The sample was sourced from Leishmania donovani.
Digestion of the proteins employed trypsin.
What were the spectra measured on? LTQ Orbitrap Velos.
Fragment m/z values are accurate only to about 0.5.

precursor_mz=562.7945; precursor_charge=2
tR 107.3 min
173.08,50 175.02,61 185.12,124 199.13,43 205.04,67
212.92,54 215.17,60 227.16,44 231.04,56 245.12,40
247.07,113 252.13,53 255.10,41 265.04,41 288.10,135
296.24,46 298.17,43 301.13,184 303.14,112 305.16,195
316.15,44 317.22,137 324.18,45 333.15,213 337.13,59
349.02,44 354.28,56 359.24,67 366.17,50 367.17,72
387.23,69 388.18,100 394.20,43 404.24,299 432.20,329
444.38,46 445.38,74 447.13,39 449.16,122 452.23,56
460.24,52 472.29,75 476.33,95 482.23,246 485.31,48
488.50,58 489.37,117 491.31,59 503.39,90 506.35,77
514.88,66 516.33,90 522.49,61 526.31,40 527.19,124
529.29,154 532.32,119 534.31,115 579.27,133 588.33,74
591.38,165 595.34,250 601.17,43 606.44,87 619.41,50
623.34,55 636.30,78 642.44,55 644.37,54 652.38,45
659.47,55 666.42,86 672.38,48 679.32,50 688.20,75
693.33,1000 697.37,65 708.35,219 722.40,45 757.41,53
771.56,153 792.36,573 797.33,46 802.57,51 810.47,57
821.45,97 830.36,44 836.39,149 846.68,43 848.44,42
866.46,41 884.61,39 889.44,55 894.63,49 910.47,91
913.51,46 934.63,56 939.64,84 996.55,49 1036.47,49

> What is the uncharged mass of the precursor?
That works out to 1123.574 Da: (m/z − 1.00728) × 2.

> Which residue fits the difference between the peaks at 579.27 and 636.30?
The gap is 57.03, which matches glycine (G), residue mass 57.02.

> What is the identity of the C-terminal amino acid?
K, lysine.

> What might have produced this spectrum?
GAGFVFGGDVAK, 0.99

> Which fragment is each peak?
a4 = 305.16, y3 = 317.22, b4 = 333.15, a5 = 404.24, y4 or b5 = 432.20, y5 = 489.37, y6-NH3 = 529.29, y11²⁺ = 534.31, b6 = 579.27, b7 = 636.30, y7 = 693.33, y8 = 792.36, b10-H2O = 889.44, y10 = 996.55

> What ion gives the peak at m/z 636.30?
The identity of the m/z 636.30 peak is b7: the first 7 residues (GAGFVFG), charge 1+.

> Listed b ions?
b4, b6 and b7.